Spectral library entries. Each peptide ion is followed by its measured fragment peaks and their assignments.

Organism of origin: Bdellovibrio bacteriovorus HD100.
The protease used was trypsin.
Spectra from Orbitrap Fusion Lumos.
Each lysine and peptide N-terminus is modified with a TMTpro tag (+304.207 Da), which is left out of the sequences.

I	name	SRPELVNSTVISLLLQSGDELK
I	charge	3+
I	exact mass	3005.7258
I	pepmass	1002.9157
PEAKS
209.615 4
214.546 3
226.822 100
325.162 4
374.170 7
377.023 4
440.266 8
451.319 43 y1
564.405 19 y2
594.336 7 b8^2
635.857 8 b9-H2O^2
644.862 33 b9^2
680.399 8
685.893 11
693.448 15 y3
694.395 70 b10^2
694.462 7
750.934 47 b11^2
751.439 50 b11^2 M+1
780.459 7
785.449 80 b12-H2O^2
794.453 90 b12^2
808.472 14 y4
841.990 71 b13-H2O^2
850.991 25 b13^2
865.496 31 y5
879.524 52
907.537 35 b14^2
952.526 47 y6
964.081 8 b15^2
1062.574 9 y7-H2O
1063.564 19 y7-NH3
1080.585 17 y7
1158.640 6
1193.672 14 y8
1306.753 9 y9
1320.119 5
1360.783 7
1365.772 8
1387.781 8 b10
1423.777 9
1427.294 6
1466.821 6
1700.974 5 b13
1786.077 5 a14
1814.069 5 b14
1845.975 6
2978.899 7
2981.645 11
2982.378 8
Chance of being right: 99%

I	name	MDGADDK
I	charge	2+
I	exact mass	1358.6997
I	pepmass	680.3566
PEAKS
204.923 1
226.810 1
226.822 13
230.170 13
230.525 1
232.176 2
233.179 10
248.193 1
305.214 17 intact tag
388.288 8
405.212 1
408.261 8 a1
417.288 1
436.255 23 b1
450.319 1
451.320 41 y1
453.283 2
505.225 2
535.980 1
550.282 2
551.282 52 b2
566.348 34 y2
608.303 8 b3
648.295 5
648.870 2
651.344 4
653.310 2
671.352 7 precursor-H2O^2
745.405 2
748.260 2
748.345 1
752.411 5 y4
763.321 2
769.344 2
791.426 2 y5-H2O
794.367 33 b5
809.432 46 y5
891.386 2 b6-H2O
894.359 3
906.451 2 y6-H2O
909.394 39 b6
909.509 2
924.458 21 y6
926.424 2
927.403 12
966.400 4
974.430 2
1037.438 3
1047.473 1
1051.470 1
1055.499 14
1127.537 8
1130.541 12
1180.562 7
1181.546 15
1185.574 4
1186.564 6
1187.566 10
1198.573 100
1201.578 19
1203.585 44
1204.590 48
1205.586 52
1226.572 2
1233.593 3
Chance of being right: 99%

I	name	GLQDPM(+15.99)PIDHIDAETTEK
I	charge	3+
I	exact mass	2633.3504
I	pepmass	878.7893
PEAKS
226.817 91
226.833 22
226.845 6
230.170 6
232.177 5
245.096 10
305.215 7 intact tag
326.170 6 internal PID
362.236 6 b1
366.176 6 internal IDH
408.234 8
442.821 5
451.318 22 y1
475.320 9 b2
519.289 6
533.288 5
534.280 4
558.042 5
570.259 6 internal PM(+15.99)PID
580.363 12 y2
603.376 10 b3
610.822 7
666.865 15
674.356 11 y9^2
680.861 11
681.355 8
681.419 7 y3
698.867 5
712.859 14 b10^2
717.408 6
718.404 100 b4
737.907 7
774.363 6
775.365 8
782.455 22 y4
795.418 14
836.937 14 y12^2
857.454 10 precursor-CH4SO^3
857.785 33
895.463 9
898.491 11 b6-CH4SO
911.497 13 y5
918.474 6
926.982 14 y14-CH4SO^2
958.991 6 y14^2
959.487 12 y14^2 M+1
962.493 18 b6
982.537 13 y6
990.999 6
1097.562 41 y7
1156.188 5
1178.792 5
1205.618 18
1208.122 5
1208.626 11
1210.650 13 y8
1223.659 10 b9-CH4SO
1288.661 6
1348.696 6
1463.736 6
1595.701 13
1596.703 24
1596.994 8
1601.379 6
1672.859 6 y12
2064.059 5
Chance of being right: 99%

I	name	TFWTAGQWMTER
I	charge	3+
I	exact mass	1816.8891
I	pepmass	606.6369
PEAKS
159.091 72 immonium W
167.055 28
175.119 28 y1
221.084 35
225.042 96
226.812 46
226.828 79
230.171 8
232.178 5
239.095 100
281.050 16
295.103 25
299.061 58
304.161 8 y2
305.215 11 intact tag
313.114 7
353.154 8 y5-NH3^2
355.069 13
368.719 8
369.229 6
372.166 6 internal GQW
388.183 12 y3-NH3
388.254 7
405.209 31 y3
406.228 6
406.261 60 b1
416.692 8 y6-H2O^2
418.297 7
451.319 44
490.334 6
525.337 16 a2
535.318 12 b2-H2O
536.247 65 y4
552.367 11
553.330 96 b2
564.405 11
590.383 21
598.389 7
610.353 6
610.884 12
622.349 10
683.407 7
693.387 51
711.409 36 a3
722.327 77 y5
727.467 7
737.447 8
739.409 34 b3
745.108 8
796.432 9
822.443 24 b4-H2O
833.360 10 y6-NH3
840.460 17 b4
850.384 16 y6
865.509 12
877.470 9
878.476 9
890.381 8 y7-NH3
907.406 69 y7
961.418 7 y8-NH3
978.448 30 y8
978.556 7
1040.545 7
1052.584 6
1079.490 15 y9
1532.492 6
1662.676 6
Chance of being right: 99%